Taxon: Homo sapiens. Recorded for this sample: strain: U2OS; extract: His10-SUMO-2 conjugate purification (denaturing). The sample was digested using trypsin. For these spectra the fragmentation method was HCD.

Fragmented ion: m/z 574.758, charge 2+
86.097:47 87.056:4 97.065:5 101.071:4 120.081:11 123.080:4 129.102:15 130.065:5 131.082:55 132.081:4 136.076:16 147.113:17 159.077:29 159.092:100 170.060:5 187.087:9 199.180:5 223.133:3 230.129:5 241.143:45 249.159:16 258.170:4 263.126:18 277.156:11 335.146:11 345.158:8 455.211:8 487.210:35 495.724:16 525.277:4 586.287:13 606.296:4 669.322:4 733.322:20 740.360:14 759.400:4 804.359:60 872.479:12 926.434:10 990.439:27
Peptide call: SAWAM[+15.9949]YFEK (near certain)
Modifications: oxidation on M5; Formula: C54H73N11O15S; Theoretical neutral mass: 1147.5008 Da; Matched intensity: 66%; Source protein: Large subunit GTPase 1 homolog (LSG1, Q9H089); Position in protein: 223-231; Organism: Homo sapiens
Matched peaks:
y1: 147.113
y4: 586.287
y5: 733.322
y6: 804.359
y7: 990.439
y7²⁺: 495.724
b2: 159.077
b3: 345.158
y1-H2O: 129.102
y5-CH4SO: 669.322
y6-CH4SO: 740.360
y7-CH4SO: 926.434
y7-NH3²⁺: 487.210
a2: 131.082
immonium F: 120.081
immonium Y: 136.076
immonium W: 159.092